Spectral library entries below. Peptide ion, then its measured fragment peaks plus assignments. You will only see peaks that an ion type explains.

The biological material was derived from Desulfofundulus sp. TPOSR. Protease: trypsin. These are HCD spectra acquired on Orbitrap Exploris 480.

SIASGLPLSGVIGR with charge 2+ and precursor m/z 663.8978
    143.119: 39 "internal GL-CO"
    159.078: 33 "internal AS"
    171.114: 35 "internal GL"
    173.129: 262 "a2"
    201.124: 191 "b2"
    272.161: 62 "b3"
    329.185: 38 "internal IASG"
    341.185: 30 "b4-H2O"
    355.201: 39 "internal SGLP"
    398.206: 90 "b5-H2O"
    399.747: 69 "y8 2+"
    416.216: 44 "b5"
    501.310: 87 "y5"
    511.289: 62 "b6-H2O"
    529.298: 39 "b6"
    588.349: 71 "y6"
    798.489: 999 "y8"
    911.569: 36 "y9"
    968.592: 128 "y10"
    1055.616: 167 "y11"
    1126.663: 210 "y12"
Confidence: 99%

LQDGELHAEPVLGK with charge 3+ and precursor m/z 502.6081
    101.071: 220 "imm(Q)"
    102.056: 128 "imm(E)"
    110.072: 336 "imm(H)"
    129.103: 999 "y1-H2O"
    130.087: 145 "y1-NH3"
    147.113: 328 "y1"
    169.133: 81 "internal PV-CO"
    186.126: 106 "y2-H2O"
    187.071: 179 "internal GE"
    197.130: 112 "internal PV"
    204.135: 711 "y2"
    225.124: 191 "b2-NH3"
    242.152: 315 "b2"
    302.100: 174 "internal DGE"
    317.220: 438 "y3"
    357.180: 104 "b3"
    425.746: 289 "y8 2+"
    482.287: 227 "y9 2+"
    513.341: 454 "y5"
    575.320: 349 "y11 2+"
    632.832: 785 "y12 2+"
    642.385: 141 "y6"
    687.858: 207 "y13-H2O 2+"
    688.350: 959 "y13-NH3 2+"
    696.863: 196 "y13 2+"
    713.422: 442 "y7"
    850.482: 357 "y8"
Confidence: 99%

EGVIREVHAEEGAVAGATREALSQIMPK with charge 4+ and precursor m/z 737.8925
    101.072: 96 "imm(Q)"
    104.053: 179 "imm(M)"
    110.072: 214 "imm(H)"
    129.103: 235 "y1-H2O"
    147.114: 117 "y1"
    185.130: 94 "internal AL"
    226.157: 124 "y2-H2O"
    244.167: 999 "y2"
    375.209: 157 "y3"
    460.753: 449 "b8 2+"
    496.272: 280 "b9 2+"
    560.795: 347 "b10 2+"
    625.316: 302 "b11 2+"
    653.828: 208 "b12 2+"
    684.370: 154 "b6"
    689.346: 394 "b13 2+"
    701.389: 85 "y13 2+"
    711.696: 128 "b21 3+"
    733.390: 466 "parent-H2O 4+"
    733.639: 594 "parent-NH3 4+"
    749.391: 75 "b22 3+"
    755.737: 142 "y22 3+"
    774.398: 172 "b15 2+"
    778.403: 184 "b23 3+"
    783.447: 282 "b7"
    786.444: 162 "y15 2+"
    821.096: 121 "b24 3+"
    821.956: 95 "y16 2+"
    850.464: 352 "y17 2+"
    914.993: 311 "y18 2+"
    920.501: 150 "b8"
    979.509: 322 "y19 2+"
    1015.033: 365 "y20 2+"
    1123.590: 77 "b22 2+"
    1158.599: 100 "b23-NH3 2+"
    1167.099: 91 "b23 2+"
    1231.134: 309 "b24 2+"
    1287.666: 97 "b25 2+"
Confidence: 99%

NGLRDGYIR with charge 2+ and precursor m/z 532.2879
    112.088: 39 "imm(R-NH3)"
    136.076: 40 "imm(Y)"
    143.118: 146 "internal GL-CO"
    144.078: 24 "a2"
    158.093: 92 "y1-NH3"
    171.114: 48 "internal GL"
    172.072: 106 "b2"
    175.120: 510 "y1"
    271.179: 55 "y2-NH3"
    285.157: 60 "b3"
    288.206: 32 "y2"
    381.701: 64 "y6-NH3 2+"
    441.257: 42 "b4"
    475.264: 35 "y8 2+"
    508.290: 443 "y4"
    523.283: 211 "parent-H2O 2+"
    523.776: 999 "parent-NH3 2+"
    539.256: 28 "b5-NH3"
    556.288: 278 "b5"
    613.310: 34 "b6"
    623.316: 225 "y5"
    748.378: 75 "a7"
    758.359: 26 "b7-H2O"
    759.349: 59 "b7-NH3"
    762.395: 232 "y6-NH3"
    776.373: 330 "b7"
    861.462: 241 "a8"
    872.434: 47 "b8-NH3"
    875.475: 57 "y7-NH3"
    889.461: 261 "b8"
    932.498: 90 "y8-NH3"
Confidence: 99%